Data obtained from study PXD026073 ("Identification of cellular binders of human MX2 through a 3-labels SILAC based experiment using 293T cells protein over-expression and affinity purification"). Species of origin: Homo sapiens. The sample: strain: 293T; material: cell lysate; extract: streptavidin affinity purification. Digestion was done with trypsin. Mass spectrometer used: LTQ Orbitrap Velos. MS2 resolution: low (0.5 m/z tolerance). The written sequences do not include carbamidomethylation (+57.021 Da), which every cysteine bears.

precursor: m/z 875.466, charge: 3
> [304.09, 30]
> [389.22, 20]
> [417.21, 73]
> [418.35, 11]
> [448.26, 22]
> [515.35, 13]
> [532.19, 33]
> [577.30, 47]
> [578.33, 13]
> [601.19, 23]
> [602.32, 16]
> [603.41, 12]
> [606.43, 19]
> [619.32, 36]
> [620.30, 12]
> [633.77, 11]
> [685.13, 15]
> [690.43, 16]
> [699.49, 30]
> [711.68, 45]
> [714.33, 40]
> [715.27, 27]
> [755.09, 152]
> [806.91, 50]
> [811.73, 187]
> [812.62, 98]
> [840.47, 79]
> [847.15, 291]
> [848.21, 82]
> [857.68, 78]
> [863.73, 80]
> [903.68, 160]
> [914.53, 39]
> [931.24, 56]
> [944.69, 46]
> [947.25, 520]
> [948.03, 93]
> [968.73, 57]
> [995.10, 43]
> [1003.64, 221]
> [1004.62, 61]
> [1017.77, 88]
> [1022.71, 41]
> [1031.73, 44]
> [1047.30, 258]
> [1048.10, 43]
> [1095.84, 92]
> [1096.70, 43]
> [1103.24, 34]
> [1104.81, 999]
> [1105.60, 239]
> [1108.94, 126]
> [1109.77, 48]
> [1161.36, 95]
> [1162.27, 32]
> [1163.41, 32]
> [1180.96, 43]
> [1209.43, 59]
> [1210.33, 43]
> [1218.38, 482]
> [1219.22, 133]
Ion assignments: y20^2 1104.81, y17^2 947.25, y22^2 1218.38, y15^2 847.15, y19^2 1047.30, y18^2 or b9 1003.64, y14^2 811.73, y16^2 903.68, y13^2 755.09, y21^2 1161.36, y20-H2O^2 1095.84, b3 417.21, y12^2 711.68, b5 619.32, b4 532.19, b2 304.09, b5-H2O 601.19, a3 389.22, b5 13C 620.30, b3 13C 418.35
Best candidate: [Acetyl]-M[Oxidation]NLDSLSLALSQISYLVDNLTKK, probability 0.99
Modified residues: acetylation on the N-terminus and oxidation on M1
Elemental formula: C115H194N28O39S
Calculated monoisotopic mass: 2623.3779 Da
Taxon: Homo sapiens
Stretches of unproven order: Q12-K23